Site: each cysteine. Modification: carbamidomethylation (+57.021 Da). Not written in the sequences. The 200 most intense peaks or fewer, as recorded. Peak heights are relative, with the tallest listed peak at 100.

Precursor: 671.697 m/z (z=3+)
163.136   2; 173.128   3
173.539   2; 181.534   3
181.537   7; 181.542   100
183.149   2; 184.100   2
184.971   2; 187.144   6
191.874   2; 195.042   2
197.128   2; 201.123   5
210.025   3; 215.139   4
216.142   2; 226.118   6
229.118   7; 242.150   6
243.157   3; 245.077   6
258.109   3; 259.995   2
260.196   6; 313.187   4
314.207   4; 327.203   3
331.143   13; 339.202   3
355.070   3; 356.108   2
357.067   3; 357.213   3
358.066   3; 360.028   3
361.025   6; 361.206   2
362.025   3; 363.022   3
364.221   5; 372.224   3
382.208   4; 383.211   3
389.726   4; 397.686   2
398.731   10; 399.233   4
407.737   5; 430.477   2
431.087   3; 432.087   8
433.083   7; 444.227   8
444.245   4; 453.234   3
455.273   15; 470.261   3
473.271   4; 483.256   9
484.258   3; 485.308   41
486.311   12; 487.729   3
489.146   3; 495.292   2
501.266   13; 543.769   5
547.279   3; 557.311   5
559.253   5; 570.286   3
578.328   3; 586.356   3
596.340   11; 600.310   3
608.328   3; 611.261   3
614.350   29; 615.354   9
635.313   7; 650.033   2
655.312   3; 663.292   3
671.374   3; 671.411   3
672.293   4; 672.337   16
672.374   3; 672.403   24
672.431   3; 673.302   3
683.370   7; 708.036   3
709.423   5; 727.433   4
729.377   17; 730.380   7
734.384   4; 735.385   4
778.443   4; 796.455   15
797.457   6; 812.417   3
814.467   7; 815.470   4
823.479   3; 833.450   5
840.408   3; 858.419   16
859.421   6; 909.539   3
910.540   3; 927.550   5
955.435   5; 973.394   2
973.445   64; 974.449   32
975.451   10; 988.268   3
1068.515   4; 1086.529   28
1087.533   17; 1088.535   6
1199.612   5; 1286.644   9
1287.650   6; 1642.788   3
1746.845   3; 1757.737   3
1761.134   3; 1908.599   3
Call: ITSAAGIISLLDEDEPQLK (0.99)
Elemental formula: C88H149N21O32 | Explained intensity: 55% | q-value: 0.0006 | Organism: Homo sapiens | Residues whose order the peaks leave open: I1-T2, S3-A5, D14-E15, P16-Q17, L18-K19
Identified fragments:
| m/z | ion |
|---|---|
| 173.128 | int. IS-CO |
| 187.144 | a2 |
| 197.128 | b2-H2O |
| 201.123 | int. IS |
| 215.139 | b2 |
| 226.118 | int. PQ |
| 229.118 | int. LD |
| 242.150 | int. QL |
| 243.157 | y4++ |
| 245.077 | int. DE |
| 260.196 | y2 |
| 313.187 | int. AAGI |
| 314.207 | int. IIS |
| 339.202 | int. PQL |
| 444.245 | b5 |
| 473.271 | a6 |
| 483.256 | b6-H2O |
| 484.258 | b6-H2O isotope |
| 485.308 | y4 |
| 486.311 | y4 isotope |
| 489.146 | int. DEDE |
| 501.266 | b6 |
| 543.769 | y9++ |
| 586.356 | a7 |
| 596.340 | b7-H2O |
| 600.310 | y10++ |
| 614.350 | b7 |
| 615.354 | b7 isotope |
| 635.313 | y11-NH3++ |
| 709.423 | b8-H2O |
| 727.433 | b8 |
| 729.377 | y6 |
| 730.380 | y6 isotope |
| 796.455 | b9-H2O |
| 797.457 | b9-H2O isotope |
| 814.467 | b9 |
| 815.470 | b9 isotope |
| 840.408 | y7-H2O |
| 858.419 | y7 |
| 859.421 | y7 isotope |
| 909.539 | b10-H2O |
| 910.540 | b10-H2O isotope |
| 927.550 | b10 |
| 955.435 | y8-H2O |
| 973.445 | y8 |
| 974.449 | y8 isotope |
| 975.451 | y8 2nd isotope |
| 1068.515 | y9-H2O |
| 1086.529 | y9 |
| 1087.533 | y9 isotope |
| 1088.535 | y9 2nd isotope |
| 1199.612 | y10 |
| 1286.644 | y11 |
| 1287.650 | y11 isotope |

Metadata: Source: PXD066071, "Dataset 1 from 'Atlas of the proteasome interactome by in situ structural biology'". Sample source (organism): Homo sapiens. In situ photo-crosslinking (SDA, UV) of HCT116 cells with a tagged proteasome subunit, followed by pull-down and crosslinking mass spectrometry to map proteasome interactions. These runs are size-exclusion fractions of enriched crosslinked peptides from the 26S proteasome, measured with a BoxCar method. Recorded for this sample: treatment: in situ SDA crosslinking with UV; fraction: SEC fraction 5. The protease here was trypsin. Mass spectrometer: Orbitrap Eclipse.